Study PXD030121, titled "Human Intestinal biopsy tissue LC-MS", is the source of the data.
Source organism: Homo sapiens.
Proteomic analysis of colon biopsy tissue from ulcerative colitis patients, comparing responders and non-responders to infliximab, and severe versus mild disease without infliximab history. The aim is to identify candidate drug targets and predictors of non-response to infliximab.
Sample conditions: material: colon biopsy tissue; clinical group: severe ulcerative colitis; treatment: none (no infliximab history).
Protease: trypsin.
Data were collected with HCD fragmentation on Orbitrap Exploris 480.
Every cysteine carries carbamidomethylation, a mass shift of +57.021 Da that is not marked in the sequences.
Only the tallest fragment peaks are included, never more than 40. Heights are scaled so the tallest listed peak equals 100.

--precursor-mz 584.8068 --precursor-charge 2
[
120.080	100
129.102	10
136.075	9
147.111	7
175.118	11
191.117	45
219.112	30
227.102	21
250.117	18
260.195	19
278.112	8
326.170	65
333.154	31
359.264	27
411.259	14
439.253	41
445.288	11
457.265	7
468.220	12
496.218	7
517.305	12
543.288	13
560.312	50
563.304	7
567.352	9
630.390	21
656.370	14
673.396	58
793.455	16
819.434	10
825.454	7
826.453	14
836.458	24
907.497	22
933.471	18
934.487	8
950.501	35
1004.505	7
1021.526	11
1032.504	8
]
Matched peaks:
- y1, 175.12
- y3, 445.29
- y4, 560.31
- y5, 673.40
- y6, 836.46
- y7, 950.50
- b2, 219.11
- b3, 333.15
- b4, 496.22
- y4-NH3, 543.29
- y5-NH3, 656.37
- y6-NH3, 819.43
- y7-NH3, 933.47
- y8-NH3, 1004.51
- a2, 191.12
- a4, 468.22
- NY-CO internal, 250.12
- NY internal, 278.11
- imm. F, 120.08
- imm. Y, 136.08
Assignment: FANYIDK(carb)VR
P(correct): 0.90
Formula: C53H81N15O15
Calculated monoisotopic mass: 1167.6037 Da
Share of listed intensity explained: 60%
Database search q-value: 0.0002
Taxon: Homo sapiens
Stretches of unproven order: F1-A2, K7-V8